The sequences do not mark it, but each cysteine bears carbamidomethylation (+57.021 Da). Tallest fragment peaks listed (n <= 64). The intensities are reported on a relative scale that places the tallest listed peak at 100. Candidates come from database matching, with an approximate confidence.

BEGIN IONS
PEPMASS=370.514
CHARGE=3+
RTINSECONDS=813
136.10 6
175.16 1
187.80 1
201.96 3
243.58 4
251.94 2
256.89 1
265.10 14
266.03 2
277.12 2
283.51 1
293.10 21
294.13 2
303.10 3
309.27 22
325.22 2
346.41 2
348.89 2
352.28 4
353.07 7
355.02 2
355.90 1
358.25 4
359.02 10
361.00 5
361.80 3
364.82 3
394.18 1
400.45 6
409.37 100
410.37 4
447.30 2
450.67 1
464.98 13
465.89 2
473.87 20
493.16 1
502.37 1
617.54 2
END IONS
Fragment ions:
- 303.10: y2
- 309.27: y5(2+)
- 409.37: y7(2+)
- 473.87: y8(2+)
- 293.10: b2
- 464.98: y8-H2O(2+)
- 265.10: a2
Candidate sequences:
* YEAEDKAQR 99%
Mods: none
Formula: C46H72N14O18
Monoisotopic mass: 1108.5149 Da
Cleavages seen: 4 of 8
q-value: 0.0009
Protein: Heat shock protein 70 (Tb11.01.3110, Q383E5)
Position in protein: 528-536
Organism: Trypanosoma brucei

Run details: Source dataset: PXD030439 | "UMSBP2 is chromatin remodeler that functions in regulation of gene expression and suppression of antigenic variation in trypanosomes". Sample species: Trypanosoma brucei. Recorded for this sample: material: cell lysate; treatment: affinity pull-down with TbUMSBP2 bait; extract: high-salt eluate, SDS-PAGE gel band, tryptic digest. Proteins were subjected to digestion with trypsin. Instrument = LTQ Orbitrap; fragmentation = CID. Expect fragment mass errors of up to 0.5 m/z.